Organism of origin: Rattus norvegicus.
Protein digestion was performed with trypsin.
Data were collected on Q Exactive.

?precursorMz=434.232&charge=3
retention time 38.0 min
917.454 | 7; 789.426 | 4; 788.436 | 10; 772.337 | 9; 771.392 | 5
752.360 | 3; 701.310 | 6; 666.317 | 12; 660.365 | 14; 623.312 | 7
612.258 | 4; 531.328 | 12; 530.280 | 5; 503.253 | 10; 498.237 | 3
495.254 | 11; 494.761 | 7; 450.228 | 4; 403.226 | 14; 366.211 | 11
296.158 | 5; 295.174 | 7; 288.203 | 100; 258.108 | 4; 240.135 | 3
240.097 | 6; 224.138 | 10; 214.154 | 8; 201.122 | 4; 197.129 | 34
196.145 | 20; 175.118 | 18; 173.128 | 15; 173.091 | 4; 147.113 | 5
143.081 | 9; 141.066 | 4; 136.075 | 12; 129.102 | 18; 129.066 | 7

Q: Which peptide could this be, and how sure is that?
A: QLAAEQEKDIR [confident, 99%]

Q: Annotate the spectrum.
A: 143.081 = internal AA, 175.118 = y1, 214.154 = a2, 224.138 = b2-H2O, 240.097 = internal EQ-H2O, 258.108 = internal EQ, 288.203 = y2, 295.174 = b3-H2O, 296.158 = b3-NH3, 366.211 = b4-H2O, 403.226 = y3, 450.228 = y7-H2O^2, 494.761 = y8^2, 495.254 = b5-H2O, 498.237 = b9-H2O^2, 530.280 = y9^2, 531.328 = y4, 623.312 = b6-H2O, 660.365 = y5, 752.360 = b7-H2O, 771.392 = y6-NH3, 788.436 = y6, 917.454 = y7

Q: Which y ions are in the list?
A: y1, y2, y3, y4, y5, y6, y7, y8 and y9.

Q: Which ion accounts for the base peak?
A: m/z 288.203 is assigned as y2, that is, the last 2 residues (IR), charge 1+.

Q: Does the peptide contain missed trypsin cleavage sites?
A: Yes; the enzyme missed 1, after K8.

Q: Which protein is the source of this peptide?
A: Electron transfer flavoprotein-ubiquinone oxidoreductase, mitochondrial (Etfdh, Q6UPE1), residues 88 to 98.